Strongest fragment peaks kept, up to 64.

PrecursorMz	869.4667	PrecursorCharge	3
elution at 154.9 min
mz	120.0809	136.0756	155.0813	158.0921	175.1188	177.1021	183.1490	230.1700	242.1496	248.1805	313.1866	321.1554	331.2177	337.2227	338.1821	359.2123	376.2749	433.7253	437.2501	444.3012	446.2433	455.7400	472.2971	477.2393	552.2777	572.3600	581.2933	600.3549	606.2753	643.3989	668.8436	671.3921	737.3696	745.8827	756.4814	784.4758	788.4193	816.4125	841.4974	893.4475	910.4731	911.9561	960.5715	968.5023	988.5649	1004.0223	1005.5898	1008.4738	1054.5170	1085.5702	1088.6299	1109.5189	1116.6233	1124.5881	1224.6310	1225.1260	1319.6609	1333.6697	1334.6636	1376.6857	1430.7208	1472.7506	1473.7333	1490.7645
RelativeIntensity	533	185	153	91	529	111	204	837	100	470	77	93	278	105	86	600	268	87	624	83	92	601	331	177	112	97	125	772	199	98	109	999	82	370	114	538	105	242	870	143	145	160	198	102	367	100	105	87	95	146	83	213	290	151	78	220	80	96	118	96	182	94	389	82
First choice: [TMT6plex]-ELQALGFQPGPITDTTRDVYR - 0.99
PTMs: a TMT 6/10/11-plex tag on the N-terminus; Elemental formula: C113[13C]4H185N30[15N]O36; Error: +3.1 ppm; Matched intensity: 81%; Backbone bonds with an ion: 14 of 20; Source protein: LEM domain-containing protein 2 (LEMD2, Q8NC56); Protein positions: 12-32
Fragment annotation: 120.0809 [Imm-F], 136.0756 [Imm-Y], 155.0813 [internal PG], 158.0921 [y1-NH3], 175.1188 [y1], 230.1700 [whole tag], 242.1496 [internal LQ], 313.1866 [internal LQA], 321.1554 [y2-NH3], 331.2177 [a1], 338.1821 [y2], 359.2123 [b1], 437.2501 [y3], 444.3012 [a2], 455.7400 [y7++], 472.2971 [b2], 552.2777 [y4], 572.3600 [a3], 581.2933 [internal PGPITD], 600.3549 [b3], 643.3989 [a4], 668.8436 [y11++], 671.3921 [b4], 737.3696 [y13-NH3++], 745.8827 [y13++], 756.4814 [a5], 784.4758 [b5], 841.4974 [b6], 893.4475 [y7-NH3], 910.4731 [y7], 911.9561 [y16++], 960.5715 [a7], 968.5023 [y17++], 988.5649 [b7], 1004.0223 [y18++], 1008.4738 [y8-NH3], 1085.5702 [b18++], 1088.6299 [a8], 1109.5189 [y9-NH3], 1116.6233 [b8], 1124.5881 [y20++], 1319.6609 [y11-NH3], 1376.6857 [y12-NH3], 1472.7506 [y13-H2O], 1473.7333 [y13-NH3], 1490.7645 [y13]

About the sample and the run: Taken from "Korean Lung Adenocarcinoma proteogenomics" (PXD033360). Sample organism: Homo sapiens. Digestion was done with trypsin. Data were collected with HCD fragmentation on Q Exactive.